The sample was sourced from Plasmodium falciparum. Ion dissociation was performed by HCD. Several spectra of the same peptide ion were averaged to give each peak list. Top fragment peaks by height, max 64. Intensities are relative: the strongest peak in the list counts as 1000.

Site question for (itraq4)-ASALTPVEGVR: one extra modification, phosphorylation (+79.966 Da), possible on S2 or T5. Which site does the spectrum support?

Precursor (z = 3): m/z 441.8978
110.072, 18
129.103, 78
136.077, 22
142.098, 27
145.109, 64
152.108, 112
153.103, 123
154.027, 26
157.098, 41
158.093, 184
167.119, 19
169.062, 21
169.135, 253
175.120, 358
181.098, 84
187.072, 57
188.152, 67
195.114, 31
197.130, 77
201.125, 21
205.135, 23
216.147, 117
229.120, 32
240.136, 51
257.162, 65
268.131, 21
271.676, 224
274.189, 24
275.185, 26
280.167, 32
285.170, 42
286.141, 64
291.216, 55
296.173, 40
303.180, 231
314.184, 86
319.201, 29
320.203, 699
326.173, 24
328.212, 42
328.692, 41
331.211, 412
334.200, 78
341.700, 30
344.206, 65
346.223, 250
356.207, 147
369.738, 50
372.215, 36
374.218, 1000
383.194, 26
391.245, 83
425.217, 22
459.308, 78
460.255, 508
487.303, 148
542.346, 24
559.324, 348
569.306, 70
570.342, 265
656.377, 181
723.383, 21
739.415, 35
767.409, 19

Localized to T5: (itraq4)-ASALT(ph)PVEGVR. With the modification on T5 there is a fit to b2 at 303.180, b3 at 374.218 and b4 at 487.303; with it on S2 there is not.

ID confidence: 99%
What each peak is: 175.120 = y1; 274.189 = y2; 331.211 = y3; 460.255 = y4; 559.324 = y5; 280.167 = y5^2+; 656.377 = y6; 328.692 = y6^2+; 216.147 = b1; 303.180 = b2; 374.218 = b3; 487.303 = b4; 158.093 = y1-17; 257.162 = y2-17; 314.184 = y3-17; 739.415 = y7-98; 285.170 = b2-18; 356.207 = b3-18; 570.342 = b5-98; 188.152 = a1; 275.185 = a2; 346.223 = a3; 459.308 = a4; 129.103 = internal-GV-28; 157.098 = internal-GV; 169.062 = internal-EG-18; 169.135 = internal-PV-28; 187.072 = internal-EG; 197.130 = internal-PV; 201.125 = internal-VE-28; 229.120 = internal-VE; 268.131 = internal-VEG-18; 286.141 = internal-VEG; 326.173 = internal-PVE; 383.194 = internal-PVEG; 145.109 = tag ion